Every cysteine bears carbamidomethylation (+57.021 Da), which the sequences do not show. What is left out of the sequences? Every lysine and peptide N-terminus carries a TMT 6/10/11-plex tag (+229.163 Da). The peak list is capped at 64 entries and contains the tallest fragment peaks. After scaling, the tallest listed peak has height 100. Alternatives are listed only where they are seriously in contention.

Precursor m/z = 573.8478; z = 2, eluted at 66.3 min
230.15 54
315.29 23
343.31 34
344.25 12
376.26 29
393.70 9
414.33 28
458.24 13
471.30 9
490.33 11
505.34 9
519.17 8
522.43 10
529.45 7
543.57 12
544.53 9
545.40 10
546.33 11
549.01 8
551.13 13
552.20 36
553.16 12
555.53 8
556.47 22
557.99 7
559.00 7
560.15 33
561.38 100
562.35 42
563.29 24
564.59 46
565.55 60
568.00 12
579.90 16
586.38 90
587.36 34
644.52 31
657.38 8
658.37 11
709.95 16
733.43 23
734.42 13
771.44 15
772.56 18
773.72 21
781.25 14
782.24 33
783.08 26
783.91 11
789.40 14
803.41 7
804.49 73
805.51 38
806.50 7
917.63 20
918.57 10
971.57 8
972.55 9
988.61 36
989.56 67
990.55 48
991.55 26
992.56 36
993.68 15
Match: IAGDANK
Posterior probability: 99%
Modifications: only the fixed ones
Formula: C44[13C]8H89N11[15N]2O15
Calculated monoisotopic mass: 1145.6810 Da
From protein: Disks large homolog 5 (DLG5, Q8TDM6)
Residues: 1489-1495
Protein's organism: Homo sapiens
Stretches of unproven order: none
Explained peaks: 315.29: a1, 343.31: b1, 376.26: y1, 414.33: b2, 471.30: b3, 490.33: y2, 561.38: y3, 562.35: y3 13C, 564.59: precursor-H2O²⁺, 586.38: b4, 587.36: b4 13C, 657.38: b5, 658.37: y4-H2O, 733.43: y5, 734.42: y5 13C, 771.44: b6, 804.49: y6, 805.51: y6 13C

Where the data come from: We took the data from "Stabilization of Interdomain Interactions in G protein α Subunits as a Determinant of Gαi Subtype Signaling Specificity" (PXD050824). Organism(s): Homo sapiens. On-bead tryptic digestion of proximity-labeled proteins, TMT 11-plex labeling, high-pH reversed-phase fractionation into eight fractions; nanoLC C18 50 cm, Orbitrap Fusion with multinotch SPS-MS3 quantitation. Peptides were produced with trypsin as the protease. Measured on Orbitrap Fusion (CID). Fragments were measured at unit resolution, so match them within 0.5 m/z.